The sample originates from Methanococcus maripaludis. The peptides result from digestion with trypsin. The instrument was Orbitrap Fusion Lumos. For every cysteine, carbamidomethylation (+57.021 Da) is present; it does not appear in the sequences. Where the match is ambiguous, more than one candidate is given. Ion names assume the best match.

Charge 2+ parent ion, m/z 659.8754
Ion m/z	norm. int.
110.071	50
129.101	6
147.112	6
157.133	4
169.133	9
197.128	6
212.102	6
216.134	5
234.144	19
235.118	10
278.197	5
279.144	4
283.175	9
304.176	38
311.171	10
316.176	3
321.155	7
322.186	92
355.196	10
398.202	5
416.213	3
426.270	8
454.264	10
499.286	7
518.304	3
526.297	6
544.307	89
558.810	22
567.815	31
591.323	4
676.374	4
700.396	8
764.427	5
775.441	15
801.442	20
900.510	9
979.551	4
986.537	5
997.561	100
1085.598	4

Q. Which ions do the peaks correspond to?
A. 147.112 [y1], 234.144 [y2], 544.307 [y6], 700.396 [y8], 801.442 [y9], 900.510 [y10], 997.561 [y11], 499.286 [y11^2], 567.815 [y12^2], 322.186 [b3], 518.304 [b5], 676.374 [b7], 775.441 [b8], 986.537 [b11], 1085.598 [b12], 129.101 [y1-H2O], 216.134 [y2-H2O], 526.297 [y6-H2O], 979.551 [y11-H2O], 558.810 [y12-H2O^2], 304.176 [b3-H2O], 157.133 [a2], 169.133 [internal PV-CO], 197.128 [internal PV], 212.102 [internal PGG], 235.118 [internal HP], 311.171 [internal GVPG], 355.196 [internal PVTG], 398.202 [internal PGGVS], 454.264 [internal PVTGV], 110.071 [Imm-H]

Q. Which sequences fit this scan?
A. AIHPVTGVPGGVSK [0.99]

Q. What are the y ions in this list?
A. y1, y2, y6, y8, y9, y10, y11 and y12.

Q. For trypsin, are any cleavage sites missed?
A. None were missed.

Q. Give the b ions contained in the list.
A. b3, b5, b7, b8, b11 and b12.